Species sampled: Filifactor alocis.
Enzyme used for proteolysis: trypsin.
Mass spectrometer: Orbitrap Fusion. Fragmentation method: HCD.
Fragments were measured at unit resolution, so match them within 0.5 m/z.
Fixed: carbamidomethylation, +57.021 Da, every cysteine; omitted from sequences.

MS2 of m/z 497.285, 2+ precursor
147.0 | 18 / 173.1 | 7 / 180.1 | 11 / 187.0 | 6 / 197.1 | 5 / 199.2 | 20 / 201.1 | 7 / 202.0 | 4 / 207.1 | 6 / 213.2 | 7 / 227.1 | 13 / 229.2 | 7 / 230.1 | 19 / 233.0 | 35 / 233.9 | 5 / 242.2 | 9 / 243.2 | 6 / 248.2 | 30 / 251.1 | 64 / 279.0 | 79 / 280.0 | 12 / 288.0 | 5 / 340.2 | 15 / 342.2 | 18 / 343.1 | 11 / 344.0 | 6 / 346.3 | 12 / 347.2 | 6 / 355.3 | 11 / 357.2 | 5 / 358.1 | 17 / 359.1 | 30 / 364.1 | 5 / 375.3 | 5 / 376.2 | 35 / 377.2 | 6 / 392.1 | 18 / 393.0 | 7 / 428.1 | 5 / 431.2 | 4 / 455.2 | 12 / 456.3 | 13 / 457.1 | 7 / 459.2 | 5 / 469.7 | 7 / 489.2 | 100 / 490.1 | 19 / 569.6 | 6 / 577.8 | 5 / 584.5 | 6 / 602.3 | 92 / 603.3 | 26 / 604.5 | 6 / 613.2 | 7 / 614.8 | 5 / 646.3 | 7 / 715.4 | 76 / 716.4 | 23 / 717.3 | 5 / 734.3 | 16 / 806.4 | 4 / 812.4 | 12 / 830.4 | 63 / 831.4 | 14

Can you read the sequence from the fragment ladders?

The neutral mass calculated from the precursor m/z 497.285 and charge 2+ is 992.555 Da.

y series, C-terminal end first, starting from the mass of water plus a proton (19.018):
y1 147.0: +128.0 = K/Q
y2 248.2: +101.2 = T
y3 376.2: +128.0 = K/Q
y4 489.2: +113.0 = L/I
y5 602.3: +113.1 = L/I
y6 715.4: +113.1 = L/I
y7 830.4: +115.0 = D
Intact peptide (MH+) less the final y ion: 163.2 = Y

b-ion series, N-terminus onward, starting at 1.007 (a proton):
b2 279.0: +278.0 = possibly D + Y, or F + M, or M + M(+15.99)
b3 392.1: +113.1 = L/I

Record: peptide YDIIIQTK, matched; mass 992.554 Da, calculated. The masses do not tell L from I or K from Q, so that choice is not read from the ladders.

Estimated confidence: 99%
Ions assigned: {"y1": 147.0, "y2-H2O": 230.1, "y2": 248.2, "a2": 251.1, "b2": 279.0, "y6(2+) or y3-H2O": 358.1, "a3": 364.1, "y3": 376.2, "y3 13C": 377.2, "b3": 392.1, "y4": 489.2, "y4 13C": 490.1, "y5": 602.3, "y5 13C": 603.3, "y6": 715.4, "y6 13C": 716.4, "y7-H2O": 812.4, "y7": 830.4, "y7 13C": 831.4}